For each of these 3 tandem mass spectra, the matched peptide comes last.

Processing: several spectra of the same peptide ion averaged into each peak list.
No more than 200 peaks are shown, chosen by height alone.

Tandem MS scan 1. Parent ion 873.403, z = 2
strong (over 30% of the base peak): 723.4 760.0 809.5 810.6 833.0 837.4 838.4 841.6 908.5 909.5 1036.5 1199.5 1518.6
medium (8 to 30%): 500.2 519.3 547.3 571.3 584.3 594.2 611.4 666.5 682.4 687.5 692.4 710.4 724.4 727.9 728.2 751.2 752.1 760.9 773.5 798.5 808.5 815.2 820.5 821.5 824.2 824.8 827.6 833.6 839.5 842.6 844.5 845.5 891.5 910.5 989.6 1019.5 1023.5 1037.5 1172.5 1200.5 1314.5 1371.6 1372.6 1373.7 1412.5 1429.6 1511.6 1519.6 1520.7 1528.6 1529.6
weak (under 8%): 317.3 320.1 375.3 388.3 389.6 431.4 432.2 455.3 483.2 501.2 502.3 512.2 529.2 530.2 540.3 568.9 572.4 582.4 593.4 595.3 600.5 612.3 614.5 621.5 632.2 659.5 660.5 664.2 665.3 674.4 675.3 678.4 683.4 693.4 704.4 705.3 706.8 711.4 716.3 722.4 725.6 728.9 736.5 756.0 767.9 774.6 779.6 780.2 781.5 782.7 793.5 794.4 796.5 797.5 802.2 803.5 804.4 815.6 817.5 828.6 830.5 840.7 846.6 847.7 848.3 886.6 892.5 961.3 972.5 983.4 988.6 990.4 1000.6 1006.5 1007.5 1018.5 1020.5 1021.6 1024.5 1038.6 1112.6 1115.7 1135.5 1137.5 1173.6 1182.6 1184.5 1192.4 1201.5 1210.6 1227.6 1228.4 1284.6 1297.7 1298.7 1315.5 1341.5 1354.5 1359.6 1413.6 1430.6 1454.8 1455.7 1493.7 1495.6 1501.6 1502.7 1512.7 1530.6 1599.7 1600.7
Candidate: VQFGDYQANGM[+15.9949]MAVAK, very strong, 98%
Calculated monoisotopic mass: 1744.7913 Da
Protein: Arginine--tRNA ligase (argS, P11875)
Explained peaks: 317.3 [y(3)]; 375.3 [b(3)]; 388.3 [y(4)]; 519.3 [y(5) or a(5)]; 529.2 [b(5)-18]; 547.3 [b(5)]; 666.5 [y(6)]; 682.4 [a(6)]; 692.4 [b(6)-18]; 710.4 [b(6)]; 711.4 [b(6)+i]; 723.4 [y(7)]; 724.4 [y(7)+i]; 760.0 [y(14)(2+)]; 820.5 [b(7)-18 or y(8)-17]; 824.2 [y(15)(2+)]; 837.4 [y(8)]; 891.5 [b(8)-18 or y(9)-17]; 908.5 [y(9)]; 1006.5 [b(9)-17]; 1007.5 [b(9)-17+i]; 1019.5 [y(10)-17]; 1020.5 [y(10)-17+i]; 1023.5 [b(9)]; 1024.5 [b(9)+i]; 1036.5 [y(10)]; 1037.5 [y(10)+i]; 1199.5 [y(11)]; 1200.5 [y(11)+i]; 1227.6 [b(11)]; 1228.4 [b(11)+i]; 1314.5 [y(12)]; 1315.5 [y(12)+i]; 1341.5 [b(12)-17]; 1371.6 [y(13)]; 1372.6 [y(13)+i]; 1412.5 [b(13)-17]; 1413.6 [b(13)-17+i]; 1429.6 [b(13)]; 1430.6 [b(13)+i]; 1511.6 [b(14)-17]; 1512.7 [b(14)-17+i]; 1518.6 [y(14)]; 1519.6 [y(14)+i]; 1528.6 [b(14)]; 1529.6 [b(14)+i]; 1599.7 [b(15)]; 1600.7 [b(15)+i]

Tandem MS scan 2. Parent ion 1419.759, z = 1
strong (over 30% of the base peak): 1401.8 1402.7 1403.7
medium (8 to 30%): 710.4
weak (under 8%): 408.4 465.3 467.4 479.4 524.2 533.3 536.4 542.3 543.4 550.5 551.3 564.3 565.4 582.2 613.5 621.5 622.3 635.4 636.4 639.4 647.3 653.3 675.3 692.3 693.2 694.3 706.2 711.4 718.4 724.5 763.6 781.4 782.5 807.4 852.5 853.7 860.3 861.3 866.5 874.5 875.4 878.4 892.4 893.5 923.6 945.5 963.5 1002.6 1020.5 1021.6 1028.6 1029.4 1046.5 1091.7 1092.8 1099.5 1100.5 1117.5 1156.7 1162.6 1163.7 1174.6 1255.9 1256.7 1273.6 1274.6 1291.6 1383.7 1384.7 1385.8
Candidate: QEAAPAAAPAPAAGVK, very strong, 99%
Calculated monoisotopic mass: 1418.7518 Da
Protein: Dihydrolipoyllysine-residue acetyltransferase component of pyruvate dehydrogenase complex (aceF, P06959)
Explained peaks: 542.3 [y(6)]; 543.4 [y(6)+i]; 710.4 [y(8) or b(8)]; 781.4 [y(9)]; 782.5 [y(9)+i]; 1020.5 [y(12)]; 1021.6 [y(12)+i]; 1162.6 [y(14)]; 1163.7 [y(14)+i]; 1273.6 [b(15)]; 1274.6 [b(15)+i]; 1401.8 [precursor-18]; 1402.7 [precursor-17]

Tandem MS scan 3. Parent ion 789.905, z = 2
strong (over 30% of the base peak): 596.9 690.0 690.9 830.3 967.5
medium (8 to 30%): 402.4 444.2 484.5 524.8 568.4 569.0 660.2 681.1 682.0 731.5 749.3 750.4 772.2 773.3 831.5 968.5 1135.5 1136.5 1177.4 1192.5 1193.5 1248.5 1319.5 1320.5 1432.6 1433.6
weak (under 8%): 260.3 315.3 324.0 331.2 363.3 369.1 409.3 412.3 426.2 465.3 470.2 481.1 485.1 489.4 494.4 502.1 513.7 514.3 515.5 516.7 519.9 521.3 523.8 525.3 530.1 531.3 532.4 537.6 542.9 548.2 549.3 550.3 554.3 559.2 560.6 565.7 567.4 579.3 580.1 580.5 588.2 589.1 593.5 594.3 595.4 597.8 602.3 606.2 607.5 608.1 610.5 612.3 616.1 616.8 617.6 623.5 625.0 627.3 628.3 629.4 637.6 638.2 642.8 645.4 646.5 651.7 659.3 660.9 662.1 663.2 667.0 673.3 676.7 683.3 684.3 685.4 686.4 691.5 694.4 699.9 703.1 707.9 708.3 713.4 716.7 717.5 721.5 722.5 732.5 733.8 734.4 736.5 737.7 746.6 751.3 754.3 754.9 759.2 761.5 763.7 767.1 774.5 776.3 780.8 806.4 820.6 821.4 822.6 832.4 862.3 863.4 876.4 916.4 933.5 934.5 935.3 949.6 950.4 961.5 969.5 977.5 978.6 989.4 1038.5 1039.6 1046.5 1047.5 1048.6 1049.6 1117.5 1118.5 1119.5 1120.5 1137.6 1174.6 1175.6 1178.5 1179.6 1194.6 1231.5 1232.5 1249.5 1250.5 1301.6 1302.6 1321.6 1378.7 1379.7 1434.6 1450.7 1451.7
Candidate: SLWGPAHGGANEAALK, very strong, 99%
Calculated monoisotopic mass: 1577.7950 Da
Protein: Citrate synthase (gltA, P0ABH7)
Explained peaks: 331.2 [y(3)]; 369.1 [b(3)-18]; 444.2 [b(4)]; 484.5 [y(10)(2+)]; 524.8 [b(11)(2+)]; 531.3 [y(5)]; 532.4 [y(5)+i]; 568.4 [y(12)(2+)]; 594.3 [b(6)-18]; 595.4 [b(6)-18+i]; 596.9 [y(13)(2+)]; 612.3 [b(6)]; 627.3 [y(6)-18]; 660.2 [b(14)(2+)]; 690.0 [y(14)(2+)]; 749.3 [b(7)]; 750.4 [b(7)+i]; 773.3 [y(8)]; 806.4 [b(8)]; 830.3 [y(9)]; 863.4 [b(9)]; 916.4 [b(10)-18]; 967.5 [y(10)]; 968.5 [y(10)+i]; 1038.5 [y(11)]; 1039.6 [y(11)+i]; 1117.5 [y(12)-18]; 1135.5 [y(12)]; 1136.5 [y(12)+i]; 1177.4 [b(12)]; 1178.5 [b(12)+i]; 1192.5 [y(13)]; 1193.5 [y(13)+i]; 1248.5 [b(13)]; 1249.5 [b(13)+i]; 1301.6 [b(14)-18]; 1302.6 [b(14)-18+i]; 1319.5 [b(14)]; 1320.5 [b(14)+i]; 1432.6 [b(15)]; 1433.6 [b(15)+i]

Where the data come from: Organism(s): Escherichia coli. Fragmentation used: CID. Low-resolution MS/MS; allow 0.5 m/z on fragment masses.